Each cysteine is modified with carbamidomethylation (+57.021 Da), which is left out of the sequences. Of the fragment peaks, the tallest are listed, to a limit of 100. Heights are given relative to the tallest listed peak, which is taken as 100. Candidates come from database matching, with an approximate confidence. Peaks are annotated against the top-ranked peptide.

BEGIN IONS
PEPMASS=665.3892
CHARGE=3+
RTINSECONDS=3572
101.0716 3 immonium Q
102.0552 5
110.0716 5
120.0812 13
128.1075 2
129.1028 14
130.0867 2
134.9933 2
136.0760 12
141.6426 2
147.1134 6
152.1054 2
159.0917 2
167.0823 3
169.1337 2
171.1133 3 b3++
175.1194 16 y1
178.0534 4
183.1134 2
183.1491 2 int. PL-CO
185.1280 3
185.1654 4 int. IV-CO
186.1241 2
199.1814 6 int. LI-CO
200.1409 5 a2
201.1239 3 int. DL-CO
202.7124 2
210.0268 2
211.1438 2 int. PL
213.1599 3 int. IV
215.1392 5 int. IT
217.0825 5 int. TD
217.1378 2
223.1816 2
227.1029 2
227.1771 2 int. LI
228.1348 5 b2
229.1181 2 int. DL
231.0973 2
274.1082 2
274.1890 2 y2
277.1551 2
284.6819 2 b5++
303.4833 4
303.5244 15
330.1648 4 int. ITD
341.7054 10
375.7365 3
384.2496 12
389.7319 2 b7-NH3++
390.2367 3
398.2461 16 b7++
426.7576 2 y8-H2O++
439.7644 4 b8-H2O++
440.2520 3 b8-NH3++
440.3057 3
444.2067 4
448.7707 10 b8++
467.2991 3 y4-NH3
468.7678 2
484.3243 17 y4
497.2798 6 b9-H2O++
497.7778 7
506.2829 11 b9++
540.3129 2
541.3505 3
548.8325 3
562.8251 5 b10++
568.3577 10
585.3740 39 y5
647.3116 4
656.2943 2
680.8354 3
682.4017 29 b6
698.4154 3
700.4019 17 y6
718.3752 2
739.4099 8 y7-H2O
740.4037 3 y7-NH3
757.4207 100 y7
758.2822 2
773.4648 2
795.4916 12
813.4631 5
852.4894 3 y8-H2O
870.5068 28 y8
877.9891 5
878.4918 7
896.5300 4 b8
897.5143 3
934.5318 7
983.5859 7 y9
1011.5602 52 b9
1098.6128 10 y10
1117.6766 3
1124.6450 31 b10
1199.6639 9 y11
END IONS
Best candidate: [+27.9949]-AKIVQNITDLIGDTPLVR
Chance of being right: 60%
Measured neutral mass: 1993.146 Da

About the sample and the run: This one is from Cohnella sp. The sample: strain: 56 VKM B-36720; genome: JAZDQE000000000; material: culture supernatant (secretome); extract: in-gel tryptic digest. Digest: trypsin. Mass spectrometer Q Exactive HF, fragmentation HCD.